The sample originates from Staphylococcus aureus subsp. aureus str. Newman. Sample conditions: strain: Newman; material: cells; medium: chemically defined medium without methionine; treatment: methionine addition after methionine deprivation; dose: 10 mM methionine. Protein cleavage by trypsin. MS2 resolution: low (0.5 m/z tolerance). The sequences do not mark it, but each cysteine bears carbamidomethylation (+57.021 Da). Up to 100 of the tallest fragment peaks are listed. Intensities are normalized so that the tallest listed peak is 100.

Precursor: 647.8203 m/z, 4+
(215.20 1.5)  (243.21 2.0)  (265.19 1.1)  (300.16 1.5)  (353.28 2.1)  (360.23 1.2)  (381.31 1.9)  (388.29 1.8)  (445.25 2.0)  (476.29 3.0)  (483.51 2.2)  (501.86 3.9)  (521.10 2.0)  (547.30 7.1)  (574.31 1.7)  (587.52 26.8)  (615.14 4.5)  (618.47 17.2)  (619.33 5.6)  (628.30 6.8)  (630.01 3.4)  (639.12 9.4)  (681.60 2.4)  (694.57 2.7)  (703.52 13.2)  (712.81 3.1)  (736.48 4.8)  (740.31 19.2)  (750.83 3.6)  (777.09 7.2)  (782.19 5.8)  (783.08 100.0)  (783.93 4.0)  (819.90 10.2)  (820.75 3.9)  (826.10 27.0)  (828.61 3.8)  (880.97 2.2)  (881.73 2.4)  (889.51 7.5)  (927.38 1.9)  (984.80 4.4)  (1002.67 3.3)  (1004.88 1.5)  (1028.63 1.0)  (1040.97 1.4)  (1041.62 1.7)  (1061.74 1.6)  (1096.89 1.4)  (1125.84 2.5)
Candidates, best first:
1. LEGAHLDYEK(+8)ENSEHFNVEIAK(+8), probability 0.99
Modified residues: a heavy SILAC label on K10 and a heavy SILAC label on K22
Molecular formula: C101[13C]12H170N26[15N]4O39
Precursor mass error: -0.2 ppm
Backbone bonds with an ion: 12 of 21
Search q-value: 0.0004
Source protein: DNA-directed RNA polymerase subunit epsilon (rpoY, Q931U1)
Location: 51-72
Species: Staphylococcus aureus
What each peak is:
mz,ion
243.21,b2+
300.16,b3+
353.28,b4-H2O+
483.51,y8++
521.10,y13+++
587.52,b15+++
618.47,y15+++
639.12,b11-NH3++ or y11-H2O++
681.60,y6+
712.81,y12++
736.48,b7+
740.31,y18+++
783.08,y20+++
819.90,y21-H2O+++
826.10,y21+++
828.61,y7+
880.97,b15++
984.80,y16++
1125.84,b19++